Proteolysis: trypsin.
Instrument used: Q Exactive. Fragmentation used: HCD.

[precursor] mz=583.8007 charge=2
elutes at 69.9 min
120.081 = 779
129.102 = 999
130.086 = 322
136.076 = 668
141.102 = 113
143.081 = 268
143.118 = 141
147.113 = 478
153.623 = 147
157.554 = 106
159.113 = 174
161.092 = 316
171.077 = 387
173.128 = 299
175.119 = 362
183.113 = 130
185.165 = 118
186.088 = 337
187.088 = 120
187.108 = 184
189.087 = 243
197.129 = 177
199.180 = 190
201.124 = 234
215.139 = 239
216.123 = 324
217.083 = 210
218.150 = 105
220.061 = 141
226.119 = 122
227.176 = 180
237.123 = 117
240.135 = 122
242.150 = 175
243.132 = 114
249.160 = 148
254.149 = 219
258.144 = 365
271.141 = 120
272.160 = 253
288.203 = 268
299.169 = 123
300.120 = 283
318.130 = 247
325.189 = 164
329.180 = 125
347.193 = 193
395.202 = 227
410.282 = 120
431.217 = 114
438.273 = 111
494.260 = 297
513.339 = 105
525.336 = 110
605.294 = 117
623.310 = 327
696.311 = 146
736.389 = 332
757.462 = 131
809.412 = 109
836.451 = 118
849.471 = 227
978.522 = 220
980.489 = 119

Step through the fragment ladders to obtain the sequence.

For precursor m/z 583.8007 and charge 2+: neutral mass 1165.587 Da.

The y series is read from the C-terminus and starts from water plus a proton (19.018):
y1 147.113: +128.095 = K
y3 347.193: +200.080 = possibly A + E (order not shown)
y4 494.260: +147.067 = F
y5 623.310: +129.050 = E
y6 736.389: +113.079 = L/I
y7 849.471: +113.082 = L/I
y8 978.522: +129.051 = E
From the last y ion up to MH+: 188.07 = possibly G + M, or S + T (order not shown)

Start at 1.007 (a proton) and follow the b series from the N-terminus:
b2 189.087: +188.080 = possibly G + M, or S + T (order not shown)
b3 318.130: +129.043 = E
b4 431.217: +113.087 = L/I

So far the sequence reads [188.080 Da]ELLEF[200.080 Da]K, with masses in place of the unread parts. Mass does not tell L from I, so L stands for either.

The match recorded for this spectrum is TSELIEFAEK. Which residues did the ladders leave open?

188.080: TS, 188.080 by calculation
200.080: AE, 200.080 by calculation
The whole peptide comes to 1165.587 Da, against 1165.587 measured.

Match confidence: very strong, 99%
Peaks accounted for:
120.081: Imm-F
129.102: y_1-H2O
130.086: y_1-NH3
147.113: y_1
161.092: a_2
171.077: b_2-H2O
189.087: b_2
258.144: y_2-H2O
300.120: b_3-H2O
318.130: b_3
329.180: y_3-H2O
347.193: y_3
431.217: b_4
494.260: y_4
605.294: y_5-H2O
623.310: y_5
736.389: y_6
849.471: y_7
978.522: y_8